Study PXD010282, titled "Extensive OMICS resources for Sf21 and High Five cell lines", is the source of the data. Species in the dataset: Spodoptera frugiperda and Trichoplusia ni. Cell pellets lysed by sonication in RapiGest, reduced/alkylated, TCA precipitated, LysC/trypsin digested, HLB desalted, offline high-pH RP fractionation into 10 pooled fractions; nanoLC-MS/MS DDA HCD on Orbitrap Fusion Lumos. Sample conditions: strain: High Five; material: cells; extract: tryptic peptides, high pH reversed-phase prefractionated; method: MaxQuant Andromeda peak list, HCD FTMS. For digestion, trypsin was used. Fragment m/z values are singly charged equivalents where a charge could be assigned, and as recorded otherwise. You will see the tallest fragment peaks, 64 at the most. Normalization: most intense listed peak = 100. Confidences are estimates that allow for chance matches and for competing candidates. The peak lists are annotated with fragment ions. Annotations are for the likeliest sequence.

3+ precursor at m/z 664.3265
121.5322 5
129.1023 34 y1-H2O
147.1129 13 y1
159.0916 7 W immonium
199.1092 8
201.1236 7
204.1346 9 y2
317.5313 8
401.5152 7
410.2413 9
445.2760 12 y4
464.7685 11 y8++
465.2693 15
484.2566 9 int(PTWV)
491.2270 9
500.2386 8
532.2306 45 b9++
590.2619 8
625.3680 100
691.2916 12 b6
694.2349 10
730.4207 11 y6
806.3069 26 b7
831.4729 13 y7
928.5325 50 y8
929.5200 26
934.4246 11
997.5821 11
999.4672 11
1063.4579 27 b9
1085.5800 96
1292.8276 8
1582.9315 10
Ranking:
* M[+15.9949]GNRTDDKEPTWVLQGK [high, 99%]
Calculated mass: 1989.9578 Da; Error: -0.1 ppm; Intensity explained: 43%; Bonds covered: 8 of 16; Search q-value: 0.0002; Protein: RNA polymerase II transcriptional coactivator-like (LOC113502871, A0A7E5WI86); Measured neutral mass: 1989.958 Da; Order taken from the database: M1-D6, K8-E9, W12-V13, L14-Q15